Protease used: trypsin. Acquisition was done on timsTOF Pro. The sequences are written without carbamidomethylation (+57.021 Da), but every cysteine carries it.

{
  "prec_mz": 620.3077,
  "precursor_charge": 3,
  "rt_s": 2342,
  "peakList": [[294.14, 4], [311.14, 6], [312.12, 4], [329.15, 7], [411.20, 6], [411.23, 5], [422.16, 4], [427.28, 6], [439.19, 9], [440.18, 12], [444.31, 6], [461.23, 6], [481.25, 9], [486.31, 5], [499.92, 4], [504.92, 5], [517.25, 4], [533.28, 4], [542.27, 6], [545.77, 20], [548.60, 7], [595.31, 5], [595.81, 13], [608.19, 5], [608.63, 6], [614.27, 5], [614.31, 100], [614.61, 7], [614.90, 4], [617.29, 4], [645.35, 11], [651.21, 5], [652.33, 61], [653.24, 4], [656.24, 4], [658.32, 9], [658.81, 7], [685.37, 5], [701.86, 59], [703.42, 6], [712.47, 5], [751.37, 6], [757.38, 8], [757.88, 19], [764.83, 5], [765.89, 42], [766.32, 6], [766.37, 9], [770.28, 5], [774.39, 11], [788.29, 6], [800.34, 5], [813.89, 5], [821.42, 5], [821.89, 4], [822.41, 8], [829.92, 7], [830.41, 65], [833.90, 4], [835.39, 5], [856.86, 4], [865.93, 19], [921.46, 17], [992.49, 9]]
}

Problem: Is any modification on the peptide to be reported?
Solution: No modification to report.

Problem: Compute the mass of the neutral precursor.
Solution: With 1.00728 as the proton mass, (m/z − 1.00728) × 3 = 1857.901 Da.

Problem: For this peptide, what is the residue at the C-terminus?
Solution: Arginine, i.e. R.

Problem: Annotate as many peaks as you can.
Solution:
444.31,y3 +LRR
481.25,y7(2+)
545.77,y8(2+) +E
595.31,y9(2+) +V
652.33,y10(2+) +N
701.86,y11(2+) +V
765.89,y12(2+) +Q
830.41,y13(2+) +E
865.93,y14(2+) +A
329.15,b3 +QAE
427.28,y3-NH3
685.37,y5-NH3
757.38,y12-NH3(2+)
821.42,y13-H2O(2+)
821.89,y13-NH3(2+)
311.14,b3-H2O
312.12,b3-NH3
439.19,b4-H2O
440.18,b4-NH3
751.37,b7-H2O
833.90,b14-H2O(2+)
614.31,precursor-H2O(3+)

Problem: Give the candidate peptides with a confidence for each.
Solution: QAEQVNVEQMEELRR, firm, 99%